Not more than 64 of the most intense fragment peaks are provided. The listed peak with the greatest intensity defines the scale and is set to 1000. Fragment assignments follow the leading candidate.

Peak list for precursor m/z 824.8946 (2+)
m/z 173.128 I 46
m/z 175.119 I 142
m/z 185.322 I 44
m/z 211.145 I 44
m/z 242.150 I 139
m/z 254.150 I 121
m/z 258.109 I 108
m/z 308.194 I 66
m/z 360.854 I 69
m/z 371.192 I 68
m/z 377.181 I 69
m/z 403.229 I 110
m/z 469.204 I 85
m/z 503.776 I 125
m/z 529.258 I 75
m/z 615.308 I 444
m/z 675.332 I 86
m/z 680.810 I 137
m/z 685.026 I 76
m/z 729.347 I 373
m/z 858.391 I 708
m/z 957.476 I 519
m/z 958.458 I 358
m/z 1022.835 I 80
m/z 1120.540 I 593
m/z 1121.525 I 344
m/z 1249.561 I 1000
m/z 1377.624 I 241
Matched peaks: {"y1 +R": 175.119, "y3 +LD": 403.229, "y5 +PD": 615.308, "y6 +N": 729.347, "y7 +E": 858.391, "y8 +V": 957.476, "y9 +Y": 1120.540, "y10 +E": 1249.561, "y11 +Q": 1377.624, "b5": 529.258, "y11-NH3++": 680.810, "b3-H2O": 254.150, "internal-LQ": 242.150, "internal-QE": 258.109, "internal-LQE": 371.192}
Best candidate: ASLQEYVENPDLDR (high)
Modified residues: none
Calculated mass: 1647.7740 Da
Mass error: +0.4 ppm
Explained intensity: 76%
Bond coverage: 9 of 13
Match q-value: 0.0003
Protein: Serine/threonine-protein kinase/endoribonuclease IRE2 (ERN2, Q76MJ5)
Protein positions: 596-609
Observed mass: 1647.775 Da
Stretches of unproven order: A1-L3, P10-D11, L12-D13

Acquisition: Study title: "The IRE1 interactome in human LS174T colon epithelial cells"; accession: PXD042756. Organism(s): Homo sapiens. Doxycycline-induced IRE1-FLAG pulldown with anti-FLAG on streptavidin beads, on-bead trypsin digestion, Q Exactive Orbitrap LC-MS, label-free quantification. Conditions of this sample: strain: LS174T; material: colon epithelial cell line. Cleaved with trypsin. Instrument for these spectra: Q Exactive. Charge deconvolution was applied to those fragments whose charge was readable.